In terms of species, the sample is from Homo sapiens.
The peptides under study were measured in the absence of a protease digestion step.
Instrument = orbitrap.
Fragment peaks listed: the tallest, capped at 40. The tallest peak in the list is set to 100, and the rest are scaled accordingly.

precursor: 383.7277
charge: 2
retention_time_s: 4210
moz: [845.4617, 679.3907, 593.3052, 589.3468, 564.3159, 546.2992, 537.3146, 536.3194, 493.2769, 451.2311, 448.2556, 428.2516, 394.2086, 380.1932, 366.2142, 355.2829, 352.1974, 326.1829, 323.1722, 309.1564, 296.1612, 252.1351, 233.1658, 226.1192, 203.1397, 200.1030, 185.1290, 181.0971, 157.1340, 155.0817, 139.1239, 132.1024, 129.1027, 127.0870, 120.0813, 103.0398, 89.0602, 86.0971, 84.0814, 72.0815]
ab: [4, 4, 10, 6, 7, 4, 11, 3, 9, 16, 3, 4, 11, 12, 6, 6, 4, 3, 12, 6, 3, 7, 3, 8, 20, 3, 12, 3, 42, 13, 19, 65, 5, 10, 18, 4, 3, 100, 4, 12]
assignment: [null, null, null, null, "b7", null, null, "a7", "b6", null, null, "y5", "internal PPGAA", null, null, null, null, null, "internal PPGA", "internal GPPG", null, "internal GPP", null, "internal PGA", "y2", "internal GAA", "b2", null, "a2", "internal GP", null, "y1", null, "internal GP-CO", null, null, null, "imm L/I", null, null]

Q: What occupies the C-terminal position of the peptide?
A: L/I (leucine or isoleucine).

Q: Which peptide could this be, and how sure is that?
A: ALGPPGAAL (0.95)

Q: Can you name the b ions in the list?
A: b2, b6 and b7.